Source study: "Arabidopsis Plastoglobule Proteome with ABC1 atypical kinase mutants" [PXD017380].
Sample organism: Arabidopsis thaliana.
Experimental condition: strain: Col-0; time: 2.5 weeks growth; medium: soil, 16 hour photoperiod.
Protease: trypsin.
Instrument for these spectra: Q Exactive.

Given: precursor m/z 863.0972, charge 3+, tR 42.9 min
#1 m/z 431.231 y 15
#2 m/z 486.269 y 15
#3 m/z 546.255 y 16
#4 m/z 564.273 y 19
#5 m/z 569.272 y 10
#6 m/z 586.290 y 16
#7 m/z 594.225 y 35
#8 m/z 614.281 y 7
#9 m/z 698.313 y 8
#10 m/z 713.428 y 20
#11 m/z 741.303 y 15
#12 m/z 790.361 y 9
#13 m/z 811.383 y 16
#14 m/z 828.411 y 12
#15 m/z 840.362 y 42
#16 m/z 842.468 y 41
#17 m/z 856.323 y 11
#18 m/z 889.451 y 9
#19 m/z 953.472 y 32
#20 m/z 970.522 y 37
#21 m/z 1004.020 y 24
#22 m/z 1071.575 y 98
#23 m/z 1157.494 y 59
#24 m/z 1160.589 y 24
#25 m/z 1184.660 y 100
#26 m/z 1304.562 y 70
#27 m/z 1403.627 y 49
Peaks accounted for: y6 (713.428), y7 (842.468), y8 (970.522), y9 (1071.575), y10 (1184.660), b5 (564.273), b10 (1157.494), b11 (1304.562), b12 (1403.627), b4-18 (431.231), b5-18 (546.255), b7-18 (790.361), internal PM(+15.99)YGE (594.225)
Top candidate: SFTLDPM(+15.99)YGEFVLTQENIEIPK, 0.75; alternatively SFTLDP(+15.99)MYGEFVLTQENIEIPK, 0.15
The fragments leave the site open.
Precursor neutral mass: 2586.270 Da